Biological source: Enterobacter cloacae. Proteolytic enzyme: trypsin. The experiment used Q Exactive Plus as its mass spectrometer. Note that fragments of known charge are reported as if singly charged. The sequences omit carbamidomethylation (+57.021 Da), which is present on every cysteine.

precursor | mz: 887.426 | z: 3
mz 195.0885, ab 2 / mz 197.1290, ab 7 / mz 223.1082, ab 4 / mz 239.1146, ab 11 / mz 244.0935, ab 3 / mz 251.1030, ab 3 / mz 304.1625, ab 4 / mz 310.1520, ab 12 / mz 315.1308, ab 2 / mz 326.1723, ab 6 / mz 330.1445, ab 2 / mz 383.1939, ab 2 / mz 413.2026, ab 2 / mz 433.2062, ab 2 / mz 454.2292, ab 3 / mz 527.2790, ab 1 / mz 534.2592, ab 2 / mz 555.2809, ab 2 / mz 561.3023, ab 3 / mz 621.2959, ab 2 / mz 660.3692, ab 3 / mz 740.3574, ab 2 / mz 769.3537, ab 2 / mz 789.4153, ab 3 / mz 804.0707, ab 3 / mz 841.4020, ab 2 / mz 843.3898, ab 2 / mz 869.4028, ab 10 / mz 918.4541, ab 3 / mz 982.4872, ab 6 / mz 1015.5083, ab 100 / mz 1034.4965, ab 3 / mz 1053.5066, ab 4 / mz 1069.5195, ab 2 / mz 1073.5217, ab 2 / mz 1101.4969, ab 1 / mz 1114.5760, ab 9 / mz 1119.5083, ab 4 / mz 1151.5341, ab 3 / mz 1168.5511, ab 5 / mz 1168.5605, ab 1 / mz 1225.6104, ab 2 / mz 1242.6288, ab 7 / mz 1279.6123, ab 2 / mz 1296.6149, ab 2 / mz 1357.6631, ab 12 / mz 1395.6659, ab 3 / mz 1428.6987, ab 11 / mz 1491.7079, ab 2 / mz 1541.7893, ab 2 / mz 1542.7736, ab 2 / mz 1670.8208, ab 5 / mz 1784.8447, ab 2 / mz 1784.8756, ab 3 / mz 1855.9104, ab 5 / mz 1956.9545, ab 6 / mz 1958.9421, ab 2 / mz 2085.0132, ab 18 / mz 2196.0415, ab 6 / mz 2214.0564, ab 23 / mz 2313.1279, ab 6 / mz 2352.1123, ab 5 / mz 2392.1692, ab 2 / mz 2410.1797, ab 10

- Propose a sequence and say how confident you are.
  YSPVEGATANELADQVPEEVKEER
P(correct): 0.99
Other candidates: -

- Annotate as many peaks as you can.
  {"304.16": "y2 +ER", "433.21": "y3 +E", "561.30": "y4 +K", "660.37": "y5 +V", "789.42": "y6 +E", "918.45": "y7 +E", "1015.51": "y8 +P", "1114.58": "y9 +V", "1242.63": "y10 +Q", "1357.66": "y11 +D", "1428.70": "y12 +A", "1541.79": "y13 +L", "1670.82": "y14 +E", "1784.88": "y15 +N", "1855.91": "y16 +A", "1956.95": "y17 +T", "2085.01": "y19 +GA", "2214.06": "y20 +E", "2313.13": "y21 +V", "2410.18": "y22 +P", "251.10": "b2 +YS", "1119.51": "b11", "1225.61": "y10-17", "1034.50": "y19-17(2+)", "2196.04": "y20-18", "2392.17": "y22-18", "330.14": "b3-18", "1101.50": "b11-18", "223.11": "a2", "197.13": "int. PV", "244.09": "int. NE", "315.13": "int. ANE", "326.17": "int. PVE", "383.19": "int. PVEG", "413.20": "int. SPVE", "454.23": "int. QVPE", "555.28": "int. PVEGAT"}